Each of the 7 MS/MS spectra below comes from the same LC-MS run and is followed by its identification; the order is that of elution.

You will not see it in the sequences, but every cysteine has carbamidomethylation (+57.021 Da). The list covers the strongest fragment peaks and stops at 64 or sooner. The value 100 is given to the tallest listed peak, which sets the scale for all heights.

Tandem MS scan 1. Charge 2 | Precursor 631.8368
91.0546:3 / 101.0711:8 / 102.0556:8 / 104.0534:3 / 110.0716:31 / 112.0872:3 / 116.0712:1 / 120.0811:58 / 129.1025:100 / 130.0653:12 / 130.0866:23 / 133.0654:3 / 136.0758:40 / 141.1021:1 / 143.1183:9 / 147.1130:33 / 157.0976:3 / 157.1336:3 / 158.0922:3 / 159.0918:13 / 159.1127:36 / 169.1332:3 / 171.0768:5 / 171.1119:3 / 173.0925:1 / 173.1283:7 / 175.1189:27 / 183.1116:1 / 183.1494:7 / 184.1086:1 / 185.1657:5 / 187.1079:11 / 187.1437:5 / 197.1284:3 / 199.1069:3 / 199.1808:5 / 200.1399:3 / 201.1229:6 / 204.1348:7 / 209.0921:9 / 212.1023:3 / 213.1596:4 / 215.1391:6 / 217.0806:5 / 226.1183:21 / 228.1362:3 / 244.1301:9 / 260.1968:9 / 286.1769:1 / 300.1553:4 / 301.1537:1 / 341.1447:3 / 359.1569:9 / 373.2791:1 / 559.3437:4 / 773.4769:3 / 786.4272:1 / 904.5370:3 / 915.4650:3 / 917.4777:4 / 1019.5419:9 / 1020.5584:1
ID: DKDMTLGELLK
P(correct): 99%
PTMs: none; Cleavages seen: 7 of 10; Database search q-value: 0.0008; Residues whose order the peaks leave open: D1-K2, T5-L6, G7-E8
What each peak is:
91.0546:3 = ? / 101.0711:8 = ? / 102.0556:8 = imm E / 104.0534:3 = imm M / 110.0716:31 = ? / 112.0872:3 = ? / 116.0712:1 = ? / 120.0811:58 = ? / 129.1025:100 = y1-18 / 130.0653:12 = ? / 130.0866:23 = y1-17 / 133.0654:3 = ? / 136.0758:40 = ? / 141.1021:1 = ? / 143.1183:9 = ? / 147.1130:33 = y1 / 157.0976:3 = ? / 157.1336:3 = ? / 158.0922:3 = ? / 159.0918:13 = ? / 159.1127:36 = ? / 169.1332:3 = ? / 171.0768:5 = ? / 171.1119:3 = ? / 173.0925:1 = ? / 173.1283:7 = ? / 175.1189:27 = ? / 183.1116:1 = ? / 183.1494:7 = ? / 184.1086:1 = ? / 185.1657:5 = ? / 187.1079:11 = ? / 187.1437:5 = ? / 197.1284:3 = ? / 199.1069:3 = ? / 199.1808:5 = ? / 200.1399:3 = ? / 201.1229:6 = ? / 204.1348:7 = ? / 209.0921:9 = ? / 212.1023:3 = ? / 213.1596:4 = ? / 215.1391:6 = ? / 217.0806:5 = ? / 226.1183:21 = b2-18 / 228.1362:3 = ? / 244.1301:9 = b2 / 260.1968:9 = y2 / 286.1769:1 = ? / 300.1553:4 = internal LGE / 301.1537:1 = ? / 341.1447:3 = b3-18 / 359.1569:9 = b3 / 373.2791:1 = y3 / 559.3437:4 = y5 / 773.4769:3 = y7 / 786.4272:1 = ? / 904.5370:3 = ? / 915.4650:3 = ? / 917.4777:4 = ? / 1019.5419:9 = y9 / 1020.5584:1 = ?

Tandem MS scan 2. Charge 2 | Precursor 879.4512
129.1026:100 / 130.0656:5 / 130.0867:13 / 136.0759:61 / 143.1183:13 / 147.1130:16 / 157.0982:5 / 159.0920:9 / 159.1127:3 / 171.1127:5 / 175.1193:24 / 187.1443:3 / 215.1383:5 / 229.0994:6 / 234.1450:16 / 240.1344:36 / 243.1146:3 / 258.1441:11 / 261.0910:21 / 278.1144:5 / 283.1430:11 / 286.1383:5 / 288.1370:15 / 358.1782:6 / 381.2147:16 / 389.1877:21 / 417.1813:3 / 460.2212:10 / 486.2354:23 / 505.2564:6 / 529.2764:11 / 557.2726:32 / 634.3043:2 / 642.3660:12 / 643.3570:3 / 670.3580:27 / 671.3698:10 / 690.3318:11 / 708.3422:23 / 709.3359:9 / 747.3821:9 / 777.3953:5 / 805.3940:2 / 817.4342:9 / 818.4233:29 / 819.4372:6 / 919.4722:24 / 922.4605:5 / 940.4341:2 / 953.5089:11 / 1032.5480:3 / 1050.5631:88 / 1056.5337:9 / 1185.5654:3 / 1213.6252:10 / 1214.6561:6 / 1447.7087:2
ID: GVMEKYPPYQAIFSK
P(correct): 99%
PTMs: none; Cleavages seen: 9 of 14; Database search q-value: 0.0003; Residues whose order the peaks leave open: G1-V2, P8-I12
What each peak is:
129.1026:100 = a2 / 130.0656:5 = ? / 130.0867:13 = y1-17 / 136.0759:61 = imm Y / 143.1183:13 = ? / 147.1130:16 = y1 / 157.0982:5 = b2 / 159.0920:9 = ? / 159.1127:3 = ? / 171.1127:5 = ? / 175.1193:24 = ? / 187.1443:3 = ? / 215.1383:5 = ? / 229.0994:6 = ? / 234.1450:16 = y2 / 240.1344:36 = internal EK-18 / 243.1146:3 = ? / 258.1441:11 = internal EK / 261.0910:21 = internal ME / 278.1144:5 = ? / 283.1430:11 = ? / 286.1383:5 = ? / 288.1370:15 = b3 / 358.1782:6 = internal YPP / 381.2147:16 = y3 / 389.1877:21 = a4 / 417.1813:3 = b4 / 460.2212:10 = internal PYQA / 486.2354:23 = internal PPYQ / 505.2564:6 = ? / 529.2764:11 = ? / 557.2726:32 = internal PPYQA / 634.3043:2 = ? / 642.3660:12 = ? / 643.3570:3 = ? / 670.3580:27 = internal PPYQAI / 671.3698:10 = y11(2+) / 690.3318:11 = b6-18 / 708.3422:23 = b6 / 709.3359:9 = ? / 747.3821:9 = ? / 777.3953:5 = a7 / 805.3940:2 = b7 / 817.4342:9 = ? / 818.4233:29 = ? / 819.4372:6 = ? / 919.4722:24 = ? / 922.4605:5 = ? / 940.4341:2 = ? / 953.5089:11 = y8 / 1032.5480:3 = y9-18 / 1050.5631:88 = y9 / 1056.5337:9 = ? / 1185.5654:3 = ? / 1213.6252:10 = y10 / 1214.6561:6 = ? / 1447.7087:2 = ?
Probably mixed in: FYGGFEHTALEVACR (2+), giving y1 175.1193, y4 505.2564, y6 747.3821, y7 818.4233, y8 919.4722, y9 1056.5337, y10 1185.5654

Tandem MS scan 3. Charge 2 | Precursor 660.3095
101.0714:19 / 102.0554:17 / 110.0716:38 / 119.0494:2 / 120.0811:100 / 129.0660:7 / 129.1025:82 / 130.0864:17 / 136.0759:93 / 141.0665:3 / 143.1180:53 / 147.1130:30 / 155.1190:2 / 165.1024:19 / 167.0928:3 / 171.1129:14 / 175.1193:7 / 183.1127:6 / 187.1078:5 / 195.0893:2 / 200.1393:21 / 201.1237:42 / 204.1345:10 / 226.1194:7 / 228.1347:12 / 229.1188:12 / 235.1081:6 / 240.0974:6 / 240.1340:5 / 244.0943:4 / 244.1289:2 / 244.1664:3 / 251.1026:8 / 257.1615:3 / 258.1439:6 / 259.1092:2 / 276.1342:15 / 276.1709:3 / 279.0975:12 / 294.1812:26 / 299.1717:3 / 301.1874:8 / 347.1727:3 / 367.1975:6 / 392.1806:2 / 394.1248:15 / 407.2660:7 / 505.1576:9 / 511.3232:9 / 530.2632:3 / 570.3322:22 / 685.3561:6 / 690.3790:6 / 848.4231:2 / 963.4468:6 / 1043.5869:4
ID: VEQDYDYLFK
P(correct): 99%
PTMs: none; Cleavages seen: 8 of 9; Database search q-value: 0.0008; Residues whose order the peaks leave open: V1-E2
What each peak is:
101.0714:19 = imm Q / 102.0554:17 = imm E / 110.0716:38 = ? / 119.0494:2 = ? / 120.0811:100 = imm F / 129.0660:7 = ? / 129.1025:82 = y1-18 / 130.0864:17 = y1-17 / 136.0759:93 = imm Y / 141.0665:3 = ? / 143.1180:53 = ? / 147.1130:30 = y1 / 155.1190:2 = ? / 165.1024:19 = ? / 167.0928:3 = ? / 171.1129:14 = ? / 175.1193:7 = ? / 183.1127:6 = ? / 187.1078:5 = ? / 195.0893:2 = ? / 200.1393:21 = ? / 201.1237:42 = a2 / 204.1345:10 = ? / 226.1194:7 = ? / 228.1347:12 = ? / 229.1188:12 = b2 / 235.1081:6 = ? / 240.0974:6 = ? / 240.1340:5 = ? / 244.0943:4 = internal QD / 244.1289:2 = ? / 244.1664:3 = ? / 251.1026:8 = internal DY-28 / 257.1615:3 = ? / 258.1439:6 = ? / 259.1092:2 = ? / 276.1342:15 = ? / 276.1709:3 = y2-18 / 279.0975:12 = internal DY / 294.1812:26 = y2 / 299.1717:3 = ? / 301.1874:8 = ? / 347.1727:3 = ? / 367.1975:6 = ? / 392.1806:2 = internal DYL / 394.1248:15 = internal DYD / 407.2660:7 = y3 / 505.1576:9 = ? / 511.3232:9 = ? / 530.2632:3 = ? / 570.3322:22 = y4 / 685.3561:6 = y5 / 690.3790:6 = ? / 848.4231:2 = y6 / 963.4468:6 = y7 / 1043.5869:4 = ?
Probably mixed in: FQAFLNSPIGPK (2+), giving y2 244.1664, b2 276.1342, y3 301.1874, b3 347.1727, y5 511.3232, y10 1043.5869

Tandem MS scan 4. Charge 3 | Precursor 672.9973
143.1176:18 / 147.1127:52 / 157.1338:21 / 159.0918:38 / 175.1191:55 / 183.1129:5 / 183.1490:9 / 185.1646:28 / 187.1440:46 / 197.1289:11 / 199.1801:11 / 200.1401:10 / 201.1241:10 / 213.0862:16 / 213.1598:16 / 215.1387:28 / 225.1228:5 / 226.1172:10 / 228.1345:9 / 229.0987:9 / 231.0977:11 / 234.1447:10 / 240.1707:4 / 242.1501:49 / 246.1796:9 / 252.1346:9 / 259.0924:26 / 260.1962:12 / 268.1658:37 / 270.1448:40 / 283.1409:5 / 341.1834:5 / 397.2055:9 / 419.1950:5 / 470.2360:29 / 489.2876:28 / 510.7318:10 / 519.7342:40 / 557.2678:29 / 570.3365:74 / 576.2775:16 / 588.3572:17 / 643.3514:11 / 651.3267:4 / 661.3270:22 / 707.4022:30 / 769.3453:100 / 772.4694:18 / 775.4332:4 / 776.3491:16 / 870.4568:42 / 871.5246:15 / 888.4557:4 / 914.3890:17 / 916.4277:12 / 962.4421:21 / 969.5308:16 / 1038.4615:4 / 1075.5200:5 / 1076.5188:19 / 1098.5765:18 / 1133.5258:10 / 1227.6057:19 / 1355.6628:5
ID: RPTDSPDFGDNNLVGWVK
P(correct): 90%
PTMs: none; Cleavages seen: 8 of 17; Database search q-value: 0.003; Residues whose order the peaks leave open: R1-D4, P6-D7, G9-L13, G15-W16
What each peak is:
143.1176:18 = ? / 147.1127:52 = y1 / 157.1338:21 = ? / 159.0918:38 = imm W / 175.1191:55 = ? / 183.1129:5 = ? / 183.1490:9 = ? / 185.1646:28 = ? / 187.1440:46 = ? / 197.1289:11 = ? / 199.1801:11 = ? / 200.1401:10 = ? / 201.1241:10 = ? / 213.0862:16 = ? / 213.1598:16 = ? / 215.1387:28 = ? / 225.1228:5 = ? / 226.1172:10 = ? / 228.1345:9 = ? / 229.0987:9 = ? / 231.0977:11 = ? / 234.1447:10 = ? / 240.1707:4 = ? / 242.1501:49 = ? / 246.1796:9 = y2 / 252.1346:9 = ? / 259.0924:26 = ? / 260.1962:12 = ? / 268.1658:37 = ? / 270.1448:40 = ? / 283.1409:5 = ? / 341.1834:5 = ? / 397.2055:9 = ? / 419.1950:5 = ? / 470.2360:29 = b4 / 489.2876:28 = y4 / 510.7318:10 = ? / 519.7342:40 = ? / 557.2678:29 = b5 / 570.3365:74 = ? / 576.2775:16 = ? / 588.3572:17 = y5 / 643.3514:11 = ? / 651.3267:4 = ? / 661.3270:22 = ? / 707.4022:30 = ? / 769.3453:100 = b7 / 772.4694:18 = ? / 775.4332:4 = ? / 776.3491:16 = ? / 870.4568:42 = ? / 871.5246:15 = ? / 888.4557:4 = ? / 914.3890:17 = ? / 916.4277:12 = b8 / 962.4421:21 = ? / 969.5308:16 = ? / 1038.4615:4 = ? / 1075.5200:5 = ? / 1076.5188:19 = ? / 1098.5765:18 = ? / 1133.5258:10 = ? / 1227.6057:19 = ? / 1355.6628:5 = ?

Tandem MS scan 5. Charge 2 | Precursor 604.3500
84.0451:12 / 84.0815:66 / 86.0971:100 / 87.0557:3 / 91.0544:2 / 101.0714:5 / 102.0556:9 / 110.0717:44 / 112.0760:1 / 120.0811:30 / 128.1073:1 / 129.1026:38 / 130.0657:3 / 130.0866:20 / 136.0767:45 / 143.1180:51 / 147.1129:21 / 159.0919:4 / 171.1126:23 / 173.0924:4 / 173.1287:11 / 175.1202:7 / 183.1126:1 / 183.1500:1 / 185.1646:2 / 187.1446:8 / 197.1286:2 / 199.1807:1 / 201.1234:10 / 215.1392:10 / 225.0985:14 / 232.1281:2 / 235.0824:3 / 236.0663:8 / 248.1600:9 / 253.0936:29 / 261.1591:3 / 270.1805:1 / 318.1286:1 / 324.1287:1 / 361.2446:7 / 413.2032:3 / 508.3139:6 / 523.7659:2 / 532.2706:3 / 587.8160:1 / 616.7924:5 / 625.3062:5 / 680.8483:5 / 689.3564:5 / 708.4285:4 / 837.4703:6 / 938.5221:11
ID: GLVTESIFLTK
P(correct): 99%
PTMs: none; Cleavages seen: 8 of 10; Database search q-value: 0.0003; Residues whose order the peaks leave open: G1-L2, S6-I7
What each peak is:
84.0451:12 = imm E-18 / 84.0815:66 = imm K-17 / 86.0971:100 = imm L/I / 87.0557:3 = ? / 91.0544:2 = ? / 101.0714:5 = ? / 102.0556:9 = imm E / 110.0717:44 = ? / 112.0760:1 = ? / 120.0811:30 = imm F / 128.1073:1 = ? / 129.1026:38 = y1-18 / 130.0657:3 = ? / 130.0866:20 = y1-17 / 136.0767:45 = ? / 143.1180:51 = a2 / 147.1129:21 = y1 / 159.0919:4 = ? / 171.1126:23 = b2 / 173.0924:4 = ? / 173.1287:11 = internal VT-28 / 175.1202:7 = ? / 183.1126:1 = internal VT-18 / 183.1500:1 = ? / 185.1646:2 = ? / 187.1446:8 = internal LT-28 / 197.1286:2 = internal LT-18 / 199.1807:1 = ? / 201.1234:10 = internal VT / 215.1392:10 = internal LT / 225.0985:14 = ? / 232.1281:2 = ? / 235.0824:3 = ? / 236.0663:8 = ? / 248.1600:9 = y2 / 253.0936:29 = ? / 261.1591:3 = internal IF / 270.1805:1 = b3 / 318.1286:1 = internal TES / 324.1287:1 = ? / 361.2446:7 = y3 / 413.2032:3 = ? / 508.3139:6 = y4 / 523.7659:2 = ? / 532.2706:3 = ? / 587.8160:1 = ? / 616.7924:5 = ? / 625.3062:5 = ? / 680.8483:5 = ? / 689.3564:5 = ? / 708.4285:4 = y6 / 837.4703:6 = y7 / 938.5221:11 = y8

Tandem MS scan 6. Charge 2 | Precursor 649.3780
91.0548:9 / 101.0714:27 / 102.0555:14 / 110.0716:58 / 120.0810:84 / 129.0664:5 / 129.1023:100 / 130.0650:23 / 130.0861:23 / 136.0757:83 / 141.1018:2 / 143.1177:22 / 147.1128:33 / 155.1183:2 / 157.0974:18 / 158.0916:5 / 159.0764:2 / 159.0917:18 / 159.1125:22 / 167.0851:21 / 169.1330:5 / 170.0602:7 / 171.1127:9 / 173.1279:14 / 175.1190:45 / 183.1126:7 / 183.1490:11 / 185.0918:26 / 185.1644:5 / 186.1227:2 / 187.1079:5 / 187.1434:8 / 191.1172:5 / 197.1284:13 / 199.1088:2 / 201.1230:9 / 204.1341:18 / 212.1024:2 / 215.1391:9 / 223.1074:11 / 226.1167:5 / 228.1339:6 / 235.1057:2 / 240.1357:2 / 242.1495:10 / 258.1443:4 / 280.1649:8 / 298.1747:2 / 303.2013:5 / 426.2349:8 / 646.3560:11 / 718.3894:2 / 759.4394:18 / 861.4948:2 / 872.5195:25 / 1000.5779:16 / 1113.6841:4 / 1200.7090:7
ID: PSLQLLQLTER
P(correct): 99%
PTMs: none; Cleavages seen: 7 of 10; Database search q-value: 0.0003; Residues whose order the peaks leave open: Q7-E10
What each peak is:
91.0548:9 = ? / 101.0714:27 = imm Q / 102.0555:14 = imm E / 110.0716:58 = ? / 120.0810:84 = ? / 129.0664:5 = ? / 129.1023:100 = ? / 130.0650:23 = ? / 130.0861:23 = ? / 136.0757:83 = ? / 141.1018:2 = ? / 143.1177:22 = ? / 147.1128:33 = ? / 155.1183:2 = ? / 157.0974:18 = a2 / 158.0916:5 = y1-17 / 159.0764:2 = ? / 159.0917:18 = ? / 159.1125:22 = ? / 167.0851:21 = ? / 169.1330:5 = ? / 170.0602:7 = ? / 171.1127:9 = ? / 173.1279:14 = ? / 175.1190:45 = y1 / 183.1126:7 = ? / 183.1490:11 = ? / 185.0918:26 = b2 / 185.1644:5 = ? / 186.1227:2 = ? / 187.1079:5 = ? / 187.1434:8 = ? / 191.1172:5 = ? / 197.1284:13 = ? / 199.1088:2 = ? / 201.1230:9 = ? / 204.1341:18 = ? / 212.1024:2 = ? / 215.1391:9 = ? / 223.1074:11 = ? / 226.1167:5 = ? / 228.1339:6 = ? / 235.1057:2 = ? / 240.1357:2 = ? / 242.1495:10 = ? / 258.1443:4 = ? / 280.1649:8 = b3-18 / 298.1747:2 = b3 / 303.2013:5 = ? / 426.2349:8 = b4 / 646.3560:11 = y5 / 718.3894:2 = ? / 759.4394:18 = y6 / 861.4948:2 = ? / 872.5195:25 = y7 / 1000.5779:16 = y8 / 1113.6841:4 = y9 / 1200.7090:7 = y10

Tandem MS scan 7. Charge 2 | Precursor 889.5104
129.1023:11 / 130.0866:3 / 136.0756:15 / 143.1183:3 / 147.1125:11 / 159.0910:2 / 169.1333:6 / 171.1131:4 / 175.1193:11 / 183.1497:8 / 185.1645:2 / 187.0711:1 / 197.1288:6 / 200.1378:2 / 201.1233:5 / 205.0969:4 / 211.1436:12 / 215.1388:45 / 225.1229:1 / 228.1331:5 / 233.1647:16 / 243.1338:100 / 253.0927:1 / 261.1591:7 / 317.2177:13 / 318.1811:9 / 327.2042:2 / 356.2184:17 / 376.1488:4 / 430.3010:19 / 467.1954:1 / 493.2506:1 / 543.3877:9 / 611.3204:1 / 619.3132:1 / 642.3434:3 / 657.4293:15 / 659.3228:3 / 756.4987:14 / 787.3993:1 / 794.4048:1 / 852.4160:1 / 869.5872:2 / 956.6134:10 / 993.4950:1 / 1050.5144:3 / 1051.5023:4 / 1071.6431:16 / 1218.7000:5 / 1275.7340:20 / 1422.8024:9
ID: LELFGFDSLVNILGLK
P(correct): 99%
PTMs: none; Cleavages seen: 13 of 15; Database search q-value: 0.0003; Residues whose order the peaks leave open: L1-E2, G14-L15
What each peak is:
129.1023:11 = y1-18 / 130.0866:3 = y1-17 / 136.0756:15 = ? / 143.1183:3 = internal LG-28 / 147.1125:11 = y1 / 159.0910:2 = ? / 169.1333:6 = ? / 171.1131:4 = internal LG / 175.1193:11 = ? / 183.1497:8 = ? / 185.1645:2 = ? / 187.0711:1 = ? / 197.1288:6 = ? / 200.1378:2 = internal NI-28 / 201.1233:5 = internal SL / 205.0969:4 = internal FG / 211.1436:12 = ? / 215.1388:45 = a2 / 225.1229:1 = b2-18 / 228.1331:5 = internal NI / 233.1647:16 = internal LF-28 / 243.1338:100 = b2 / 253.0927:1 = ? / 261.1591:7 = internal LF / 317.2177:13 = y3 / 318.1811:9 = internal LFG / 327.2042:2 = internal LVN / 356.2184:17 = b3 / 376.1488:4 = ? / 430.3010:19 = y4 / 467.1954:1 = internal FGFD / 493.2506:1 = ? / 543.3877:9 = y5 / 611.3204:1 = ? / 619.3132:1 = ? / 642.3434:3 = ? / 657.4293:15 = y6 / 659.3228:3 = ? / 756.4987:14 = y7 / 787.3993:1 = ? / 794.4048:1 = ? / 852.4160:1 = ? / 869.5872:2 = y8 / 956.6134:10 = y9 / 993.4950:1 = ? / 1050.5144:3 = ? / 1051.5023:4 = ? / 1071.6431:16 = y10 / 1218.7000:5 = y11 / 1275.7340:20 = y12 / 1422.8024:9 = y13

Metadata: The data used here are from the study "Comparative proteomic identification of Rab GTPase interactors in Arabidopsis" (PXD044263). Sample: Arabidopsis thaliana. Proteins were digested with trypsin. Acquired on Q Exactive.